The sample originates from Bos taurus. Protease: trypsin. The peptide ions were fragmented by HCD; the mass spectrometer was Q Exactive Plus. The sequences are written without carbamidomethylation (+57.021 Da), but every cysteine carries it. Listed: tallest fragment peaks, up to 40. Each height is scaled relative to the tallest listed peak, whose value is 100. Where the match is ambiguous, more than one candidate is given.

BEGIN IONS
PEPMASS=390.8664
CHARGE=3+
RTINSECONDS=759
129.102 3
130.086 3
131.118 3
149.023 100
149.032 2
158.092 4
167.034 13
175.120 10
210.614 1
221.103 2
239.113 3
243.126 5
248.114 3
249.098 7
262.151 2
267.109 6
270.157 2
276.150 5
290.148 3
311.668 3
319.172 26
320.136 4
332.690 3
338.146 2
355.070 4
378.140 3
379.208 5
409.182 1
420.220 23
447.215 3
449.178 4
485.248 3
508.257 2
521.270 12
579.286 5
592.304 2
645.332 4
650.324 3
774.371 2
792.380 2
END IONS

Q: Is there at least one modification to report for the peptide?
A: Nope.

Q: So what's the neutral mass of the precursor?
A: 1169.577 Da, found by subtracting 1.00728 from the m/z and multiplying the difference by 3.

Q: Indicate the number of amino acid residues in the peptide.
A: It has 11 residues.

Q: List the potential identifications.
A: LQHEAATTGSR
Confidence: 99%

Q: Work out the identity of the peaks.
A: y1-NH3 = 158.092, y1 = 175.120, y4²⁺ = 210.614, y2 = 262.151, b5²⁺ = 290.148, y3 = 319.172, int HEA-H2O = 320.136, int HEA = 338.146, b3 = 379.208, int HEAA = 409.182, y4 = 420.220, b4 = 508.257, y5 = 521.270, b5 = 579.286, y6 = 592.304, y7-H2O = 645.332, b6 = 650.324, y8-H2O = 774.371, y8 = 792.380

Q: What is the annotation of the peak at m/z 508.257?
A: m/z 508.257 is identified as b4, representing the first 4 residues (LQHE), charge 1+.